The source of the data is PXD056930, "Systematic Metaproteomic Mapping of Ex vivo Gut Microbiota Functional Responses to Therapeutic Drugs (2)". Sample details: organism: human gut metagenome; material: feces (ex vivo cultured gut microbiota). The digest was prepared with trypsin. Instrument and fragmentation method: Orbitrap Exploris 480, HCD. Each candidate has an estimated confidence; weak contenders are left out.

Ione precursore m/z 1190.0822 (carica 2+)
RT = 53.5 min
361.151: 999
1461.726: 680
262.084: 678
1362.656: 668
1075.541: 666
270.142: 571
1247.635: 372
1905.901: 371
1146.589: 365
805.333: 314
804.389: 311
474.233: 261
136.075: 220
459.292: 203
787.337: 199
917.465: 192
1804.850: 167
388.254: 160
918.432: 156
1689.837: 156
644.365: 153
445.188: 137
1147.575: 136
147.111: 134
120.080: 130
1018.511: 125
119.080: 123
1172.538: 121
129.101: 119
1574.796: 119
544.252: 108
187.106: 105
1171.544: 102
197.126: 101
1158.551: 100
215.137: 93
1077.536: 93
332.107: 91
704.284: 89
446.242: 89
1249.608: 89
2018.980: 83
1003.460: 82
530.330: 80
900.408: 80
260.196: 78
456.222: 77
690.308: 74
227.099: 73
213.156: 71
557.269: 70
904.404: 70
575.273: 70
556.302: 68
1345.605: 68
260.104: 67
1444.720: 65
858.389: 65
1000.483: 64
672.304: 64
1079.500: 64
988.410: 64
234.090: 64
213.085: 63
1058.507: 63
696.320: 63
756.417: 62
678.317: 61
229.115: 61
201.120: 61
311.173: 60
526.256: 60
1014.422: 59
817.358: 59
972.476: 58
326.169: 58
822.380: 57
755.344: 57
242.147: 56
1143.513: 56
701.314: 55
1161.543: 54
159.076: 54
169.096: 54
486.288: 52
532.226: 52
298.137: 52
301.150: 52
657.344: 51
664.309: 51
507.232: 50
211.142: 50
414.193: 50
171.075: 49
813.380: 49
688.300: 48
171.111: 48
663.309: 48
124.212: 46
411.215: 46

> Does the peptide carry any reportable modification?
Yep: carbamidomethylation on C2 and carbamidomethylation on C16.

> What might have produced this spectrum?
TC[+57.0215]VITDDIVDTAGTLC[+57.0215]NAAGALK
Estimated confidence: 99%

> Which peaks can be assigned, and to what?
361.151 b(3) | 1461.726 y(15) | 262.084 b(2) | 1362.656 y(14) | 1075.541 y(11) | 1247.635 y(13) | 1905.901 y(19) | 1146.589 y(12) | 805.333 b(7) | 804.389 y(8) | 474.233 b(4) | 459.292 y(5) | 787.337 b(7)-H2O | 917.465 y(9) | 1804.850 y(18) | 388.254 y(4) | 918.432 b(8) | 1689.837 y(17) | 644.365 y(7) | 445.188 int. ITDD | 147.111 y(1) | 1018.511 y(10) | 129.101 y(1)-H2O | 1574.796 y(16) | 197.126 int. IT-H2O | 215.137 int. IT | 332.107 int. TDD | 446.242 a(4) | 2018.980 y(20) | 530.330 y(6) | 900.408 b(8)-H2O | 260.196 y(2) | 456.222 b(4)-H2O | 690.308 b(6) | 213.156 int. VI | 557.269 b(5)-H2O | 575.273 b(5) | 1345.605 y(14)-NH3 | 260.104 int. C[+57.0215]V | 1444.720 y(15)-NH3 | 672.304 b(6)-H2O | 234.090 a(2) | 1058.507 y(11)-NH3 | 229.115 int. DI | 201.120 int. DI-CO | 242.147 int. GAL | 159.076 int. GT

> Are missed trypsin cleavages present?
None were missed.

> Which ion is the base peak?
The ion observed at m/z 361.151 is b(3). It represents the first 3 residues (TCV), charge 1+.

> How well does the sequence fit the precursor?
Referenced to the computed m/z of 1190.0802, the error is +1.7 ppm.